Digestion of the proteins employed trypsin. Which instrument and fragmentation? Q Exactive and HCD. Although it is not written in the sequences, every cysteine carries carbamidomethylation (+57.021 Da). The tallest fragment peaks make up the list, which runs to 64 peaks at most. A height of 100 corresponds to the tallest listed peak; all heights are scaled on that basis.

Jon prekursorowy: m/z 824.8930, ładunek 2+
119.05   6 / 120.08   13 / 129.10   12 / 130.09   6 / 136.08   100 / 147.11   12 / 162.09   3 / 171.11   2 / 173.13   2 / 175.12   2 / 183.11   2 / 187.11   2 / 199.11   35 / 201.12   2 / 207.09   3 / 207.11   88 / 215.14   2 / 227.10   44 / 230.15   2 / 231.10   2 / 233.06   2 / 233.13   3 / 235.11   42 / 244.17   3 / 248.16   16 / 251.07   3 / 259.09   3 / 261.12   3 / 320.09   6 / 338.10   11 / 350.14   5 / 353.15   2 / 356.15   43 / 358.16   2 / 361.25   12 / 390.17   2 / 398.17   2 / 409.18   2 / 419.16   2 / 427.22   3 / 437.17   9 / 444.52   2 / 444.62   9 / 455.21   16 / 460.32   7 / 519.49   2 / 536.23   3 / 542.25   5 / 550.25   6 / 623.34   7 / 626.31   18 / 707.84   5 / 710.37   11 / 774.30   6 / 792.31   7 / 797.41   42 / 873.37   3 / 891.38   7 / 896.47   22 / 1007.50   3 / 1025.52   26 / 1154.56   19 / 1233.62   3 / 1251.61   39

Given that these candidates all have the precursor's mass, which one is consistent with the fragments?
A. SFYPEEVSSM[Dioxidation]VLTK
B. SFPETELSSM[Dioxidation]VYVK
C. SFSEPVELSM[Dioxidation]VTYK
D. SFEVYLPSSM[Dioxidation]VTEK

SFYPEEVSSM[Dioxidation]VLTK, choice A. Count of matched b and y ions: 15 for A, 3 for B, 3 for C and 3 for D.

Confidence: 90%
Identified fragments: y1 at 147.11; y2 at 248.16; y3 at 361.25; y4 at 460.32; y5 at 623.34; y6 at 710.37; y7 at 797.41; y8 at 896.47; y9 at 1025.52; y10 at 1154.56; y11 at 1251.61; y11++ at 626.31; y12++ at 707.84; b2 at 235.11; b3 at 398.17; y1-H2O at 129.10; y1-NH3 at 130.09; y2-H2O at 230.15; y9-H2O at 1007.50; y11-H2O at 1233.62; a2 at 207.11; internal VS at 187.11; internal PE-CO at 199.11; internal LT at 215.14; internal PE at 227.10; internal EE-CO at 231.10; internal SM[Dioxidation]-H2O at 233.06; internal YP-CO at 233.13; internal SM[Dioxidation] at 251.07; internal EE at 259.09; internal YP at 261.12; internal SSM[Dioxidation]-H2O at 320.09; internal SSM[Dioxidation] at 338.10; internal SM[Dioxidation]V at 350.14; internal PEE at 356.15; internal EEV at 358.16; internal YPE at 390.17; internal VSSM[Dioxidation] at 437.17; internal PEEV at 455.21; internal PEEVS at 542.25; Imm-F at 120.08; Imm-Y at 136.08